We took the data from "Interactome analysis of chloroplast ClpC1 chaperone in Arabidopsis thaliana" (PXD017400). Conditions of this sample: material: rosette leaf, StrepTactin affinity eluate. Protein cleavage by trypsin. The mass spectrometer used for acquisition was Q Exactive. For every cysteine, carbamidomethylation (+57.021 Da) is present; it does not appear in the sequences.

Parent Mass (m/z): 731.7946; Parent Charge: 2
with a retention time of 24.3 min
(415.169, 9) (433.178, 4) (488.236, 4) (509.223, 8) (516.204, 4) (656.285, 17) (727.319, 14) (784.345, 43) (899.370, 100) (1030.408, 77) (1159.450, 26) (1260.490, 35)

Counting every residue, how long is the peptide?
13 amino acid residues.

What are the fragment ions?
415.169	b4-H2O
433.178	b4
509.223	y4
656.285	y5
727.319	y6
784.345	y7
899.370	y8
1030.408	y9
1159.450	y10
1260.490	y11

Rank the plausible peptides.
AMTEMN[Deamidated]GAFCSSR, probability 99%

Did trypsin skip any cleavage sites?
It has none.

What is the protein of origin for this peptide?
Polyadenylate-binding protein RBP47A (RBP47A, F4I3B3), residues 271 to 283 (not unique: other genes encoding it, 3).